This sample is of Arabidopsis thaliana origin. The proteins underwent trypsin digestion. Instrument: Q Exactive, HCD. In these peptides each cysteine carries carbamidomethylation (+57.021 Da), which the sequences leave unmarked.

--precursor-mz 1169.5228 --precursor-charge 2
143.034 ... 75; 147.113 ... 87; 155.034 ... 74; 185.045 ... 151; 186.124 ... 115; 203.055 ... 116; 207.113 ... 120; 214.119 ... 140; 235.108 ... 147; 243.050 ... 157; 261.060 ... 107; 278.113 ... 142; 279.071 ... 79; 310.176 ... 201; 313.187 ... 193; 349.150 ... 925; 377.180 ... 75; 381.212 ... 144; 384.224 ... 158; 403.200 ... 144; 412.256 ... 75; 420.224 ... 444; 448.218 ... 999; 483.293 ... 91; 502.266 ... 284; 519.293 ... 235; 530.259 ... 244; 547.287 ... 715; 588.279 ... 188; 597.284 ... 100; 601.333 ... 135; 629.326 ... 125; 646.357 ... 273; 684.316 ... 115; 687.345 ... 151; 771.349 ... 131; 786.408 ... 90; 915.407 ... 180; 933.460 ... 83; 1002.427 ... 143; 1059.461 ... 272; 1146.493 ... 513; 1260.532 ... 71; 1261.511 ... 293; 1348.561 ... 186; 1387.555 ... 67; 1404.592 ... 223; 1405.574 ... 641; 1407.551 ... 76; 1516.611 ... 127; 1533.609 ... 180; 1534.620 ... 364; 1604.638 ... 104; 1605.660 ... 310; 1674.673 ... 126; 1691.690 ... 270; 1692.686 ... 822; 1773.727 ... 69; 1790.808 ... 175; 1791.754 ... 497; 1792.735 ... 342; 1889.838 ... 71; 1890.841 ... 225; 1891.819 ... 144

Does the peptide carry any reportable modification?
Yes - deamidation on N12.

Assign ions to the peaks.
m/z 147.113: y1+
m/z 310.176: y2+
m/z 381.212: y3+
m/z 597.284: y5+
m/z 684.316: y6+
m/z 771.349: y7+
m/z 915.407: y9+
m/z 1002.427: y10+
m/z 1059.461: y11+
m/z 1146.493: y12+
m/z 1261.511: y13+
m/z 1348.561: y14+
m/z 1405.574: y15+
m/z 1534.620: y16+
m/z 1605.660: y17+
m/z 1692.686: y18+
m/z 1791.754: y19+
m/z 1890.841: y20+
m/z 235.108: b2+
m/z 349.150: b3+
m/z 448.218: b4+
m/z 547.287: b5+
m/z 646.357: b6+
m/z 933.460: b9+
m/z 1387.555: y15-H2O+
m/z 1516.611: y16-H2O+
m/z 1674.673: y18-H2O+
m/z 1773.727: y19-H2O+
m/z 530.259: b5-NH3+
m/z 629.326: b6-NH3+
m/z 786.408: b8-H2O+
m/z 207.113: a2+
m/z 420.224: a4+
m/z 519.293: a5+
m/z 186.124: int NV-CO
m/z 214.119: int NV
m/z 278.113: int YN
m/z 313.187: int NVV
m/z 377.180: int YNV
m/z 412.256: int NVVV

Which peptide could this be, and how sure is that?
AYNVVVSAEGSN(+0.98)SGSGSSSSEAYK 0.95

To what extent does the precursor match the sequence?
m/z calculated: 1169.5195. Resulting error: +2.8 ppm.

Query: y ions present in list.
y1, y2, y3, y5, y6, y7, y9, y10, y11, y12, y13, y14, y15, y16, y17, y18, y19 and y20.

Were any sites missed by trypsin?
No missed sites.